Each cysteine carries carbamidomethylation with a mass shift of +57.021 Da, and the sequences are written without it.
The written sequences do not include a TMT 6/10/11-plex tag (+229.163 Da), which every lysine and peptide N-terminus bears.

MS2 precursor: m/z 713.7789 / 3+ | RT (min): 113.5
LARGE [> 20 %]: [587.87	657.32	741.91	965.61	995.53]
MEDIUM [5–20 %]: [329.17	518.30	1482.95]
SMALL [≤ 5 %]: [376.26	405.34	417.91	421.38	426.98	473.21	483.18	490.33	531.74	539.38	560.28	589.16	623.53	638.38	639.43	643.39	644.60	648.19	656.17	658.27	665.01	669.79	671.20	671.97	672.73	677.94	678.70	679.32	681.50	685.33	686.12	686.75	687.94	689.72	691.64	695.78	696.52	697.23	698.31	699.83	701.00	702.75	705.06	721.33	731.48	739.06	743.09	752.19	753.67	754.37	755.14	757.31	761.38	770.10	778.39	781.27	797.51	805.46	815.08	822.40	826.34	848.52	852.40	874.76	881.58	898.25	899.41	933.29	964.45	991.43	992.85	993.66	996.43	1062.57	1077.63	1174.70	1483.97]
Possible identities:
1. EPVPSILPPPLIPPSK: 99%
Elemental formula: C97[13C]8H173N19[15N]2O25; Calculated monoisotopic mass: 2138.3121 Da; Error: +1.3 ppm; Explained intensity: 61%; Backbone bonds with an ion: 5 of 15; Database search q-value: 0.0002; Observed mass: 2138.315 Da; Residues the ladder does not order: E1-I6, P9-L11, P13-K16
Identified fragments:
y4 2+	329.17
y8 2+	539.38
y9 2+	587.87
y10 2+	644.60
y4	657.32
y4 isotope	658.27
b11 2+	685.33
b12 2+	741.91
b6	852.40
b7	965.61
y8	1077.63
y9	1174.70
b12	1482.95
b12 isotope	1483.97

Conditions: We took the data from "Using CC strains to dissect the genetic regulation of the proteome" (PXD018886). Sampled organism(s): Mus musculus. Recorded for this sample: material: liver; strain: Collaborative Cross inbred strains (mixed); mixed: 10 Collaborative Cross mice of both sexes plus pooled reference channel. Enzyme used for proteolysis: trypsin. MS/MS on Orbitrap Fusion Lumos, fragmentation by CID. The fragment scans are low resolution (about ±0.5 m/z).